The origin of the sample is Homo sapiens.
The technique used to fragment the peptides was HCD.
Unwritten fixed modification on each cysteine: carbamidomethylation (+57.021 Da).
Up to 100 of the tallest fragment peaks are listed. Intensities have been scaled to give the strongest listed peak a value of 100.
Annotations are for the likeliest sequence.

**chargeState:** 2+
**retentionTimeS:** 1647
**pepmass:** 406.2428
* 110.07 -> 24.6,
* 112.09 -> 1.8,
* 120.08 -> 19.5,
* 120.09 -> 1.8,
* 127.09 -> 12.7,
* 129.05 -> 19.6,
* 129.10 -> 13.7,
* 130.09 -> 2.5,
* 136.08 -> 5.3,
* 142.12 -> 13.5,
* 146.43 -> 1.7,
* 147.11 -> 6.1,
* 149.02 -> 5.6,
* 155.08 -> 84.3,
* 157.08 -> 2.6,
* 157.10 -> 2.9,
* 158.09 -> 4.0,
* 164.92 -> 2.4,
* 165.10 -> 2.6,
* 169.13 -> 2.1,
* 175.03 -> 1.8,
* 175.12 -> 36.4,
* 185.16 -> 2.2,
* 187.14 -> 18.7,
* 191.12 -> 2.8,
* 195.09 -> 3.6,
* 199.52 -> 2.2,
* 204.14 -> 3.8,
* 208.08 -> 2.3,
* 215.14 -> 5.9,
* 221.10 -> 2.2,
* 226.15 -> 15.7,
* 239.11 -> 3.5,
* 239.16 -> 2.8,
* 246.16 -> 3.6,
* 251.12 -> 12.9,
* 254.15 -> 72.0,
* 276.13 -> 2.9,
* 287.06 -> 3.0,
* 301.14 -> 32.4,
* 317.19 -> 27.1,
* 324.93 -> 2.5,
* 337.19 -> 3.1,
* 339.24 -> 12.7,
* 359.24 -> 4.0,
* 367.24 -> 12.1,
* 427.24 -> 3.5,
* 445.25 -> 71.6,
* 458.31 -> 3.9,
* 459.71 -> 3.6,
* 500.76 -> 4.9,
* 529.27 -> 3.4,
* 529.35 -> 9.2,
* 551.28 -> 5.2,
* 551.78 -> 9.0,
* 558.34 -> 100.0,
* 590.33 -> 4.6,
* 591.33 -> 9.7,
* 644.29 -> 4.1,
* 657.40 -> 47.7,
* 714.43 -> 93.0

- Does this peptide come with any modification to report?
  Nope.

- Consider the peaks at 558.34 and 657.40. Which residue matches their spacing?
  Delta = 99.06; match: valine (V) (residue mass 99.07).

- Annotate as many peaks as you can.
  175.12 is y1; 246.16 is y2; 317.19 is y3; 445.25 is y4; 558.34 is y5; 657.40 is y6; 714.43 is y7; 155.08 is b2; 254.15 is b3; 367.24 is b4; 158.09 is y1-NH3; 427.24 is y4-H2O; 127.09 is a2; 226.15 is a3; 339.24 is a4; 129.10 is internal GV-CO; 157.10 is internal GV; 112.09 is R-NH3 immonium

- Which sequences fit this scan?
  PGVLQAAR
Confidence: 0.99

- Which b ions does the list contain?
  b2, b3 and b4.

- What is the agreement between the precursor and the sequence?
  theoretical_mz=406.2429; error=-0.2 ppm.

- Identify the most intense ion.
  Ion: y5. m/z: 558.34. Corresponds to the last 5 residues (LQAAR), charge 1+.